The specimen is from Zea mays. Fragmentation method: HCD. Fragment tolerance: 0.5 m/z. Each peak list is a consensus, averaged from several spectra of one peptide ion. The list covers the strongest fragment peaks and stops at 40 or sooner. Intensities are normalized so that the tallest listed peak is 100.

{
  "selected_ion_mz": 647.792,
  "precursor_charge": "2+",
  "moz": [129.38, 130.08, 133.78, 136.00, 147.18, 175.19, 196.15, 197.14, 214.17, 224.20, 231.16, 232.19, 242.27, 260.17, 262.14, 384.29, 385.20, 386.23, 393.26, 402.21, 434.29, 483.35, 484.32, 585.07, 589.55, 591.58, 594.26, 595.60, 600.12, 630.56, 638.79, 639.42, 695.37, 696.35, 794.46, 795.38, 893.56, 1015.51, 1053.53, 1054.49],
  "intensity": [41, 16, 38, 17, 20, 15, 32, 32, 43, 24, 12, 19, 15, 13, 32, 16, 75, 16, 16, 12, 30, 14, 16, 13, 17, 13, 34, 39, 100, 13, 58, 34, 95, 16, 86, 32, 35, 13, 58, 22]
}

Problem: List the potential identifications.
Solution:
  QLC[+57.0215]VVTC[+57.0215]GDDK, secure, 99%

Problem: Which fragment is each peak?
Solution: 147.18 y1 +K, 262.14 y2 +D, 434.29 y4 +GD, 594.26 y5 +C[+57.0215], 695.37 y6 +T, 794.46 y7 +V, 893.56 y8 +V, 1053.53 y9 +C[+57.0215], 242.27 b2 +QL, 402.21 b3 +C[+57.0215], 130.08 y1-NH3, 224.20 b2-H2O, 384.29 b3-H2O, 385.20 b3-NH3, 483.35 b4-H2O, 484.32 b4-NH3, 1015.51 b9-H2O, 214.17 a2, 638.79 precursor-H2O^2+, 386.23 b3-NH3 13C, 696.35 y6 13C, 795.38 y7 13C, 1054.49 y9 13C

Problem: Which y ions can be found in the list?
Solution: y1, y2, y4, y5, y6, y7, y8 and y9.

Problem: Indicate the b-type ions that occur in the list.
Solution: b2 and b3.